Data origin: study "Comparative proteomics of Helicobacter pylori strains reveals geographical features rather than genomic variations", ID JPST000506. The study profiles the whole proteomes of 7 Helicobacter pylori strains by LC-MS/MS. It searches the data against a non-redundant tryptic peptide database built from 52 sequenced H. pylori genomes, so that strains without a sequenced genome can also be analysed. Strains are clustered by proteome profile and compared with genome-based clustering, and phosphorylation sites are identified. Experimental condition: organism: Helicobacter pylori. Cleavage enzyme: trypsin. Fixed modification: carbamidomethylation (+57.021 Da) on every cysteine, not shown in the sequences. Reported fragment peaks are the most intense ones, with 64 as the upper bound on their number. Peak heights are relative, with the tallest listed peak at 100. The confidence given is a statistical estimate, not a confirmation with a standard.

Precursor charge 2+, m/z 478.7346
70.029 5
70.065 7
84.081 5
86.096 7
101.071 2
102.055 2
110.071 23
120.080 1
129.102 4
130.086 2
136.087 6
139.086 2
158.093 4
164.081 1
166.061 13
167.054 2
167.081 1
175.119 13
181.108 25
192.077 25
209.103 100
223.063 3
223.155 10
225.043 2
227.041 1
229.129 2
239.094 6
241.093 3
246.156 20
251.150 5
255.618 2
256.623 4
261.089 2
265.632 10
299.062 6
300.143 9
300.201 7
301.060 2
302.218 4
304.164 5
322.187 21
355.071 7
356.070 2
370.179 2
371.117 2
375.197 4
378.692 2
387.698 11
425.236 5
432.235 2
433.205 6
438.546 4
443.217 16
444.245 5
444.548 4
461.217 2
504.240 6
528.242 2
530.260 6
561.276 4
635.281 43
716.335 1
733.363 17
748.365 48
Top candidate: AHIMEEAR 0.99
Mods: none
Formula: C39H65N13O13S
Calculated monoisotopic mass: 955.4546 Da
Backbone bonds with an ion: 7 of 7
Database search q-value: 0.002
Protein: Urease subunit alpha (ureA, P14916)
Position in protein: 41-48
Protein's organism: Helicobacter pylori
Specificity: one end was not made by the enzyme
Order taken from the database: none
Peaks accounted for: 175.119 -> y1 | 246.156 -> y2 | 375.197 -> y3 | 504.240 -> y4 | 635.281 -> y5 | 748.365 -> y6 | 443.217 -> y7 2+ | 209.103 -> b2 | 322.187 -> b3 | 158.093 -> y1-NH3 | 229.129 -> y2-NH3 | 181.108 -> a2 | 223.155 -> internal HI-CO | 251.150 -> internal HI | 261.089 -> internal ME | 86.096 -> L/I immonium | 102.055 -> E immonium | 110.071 -> H immonium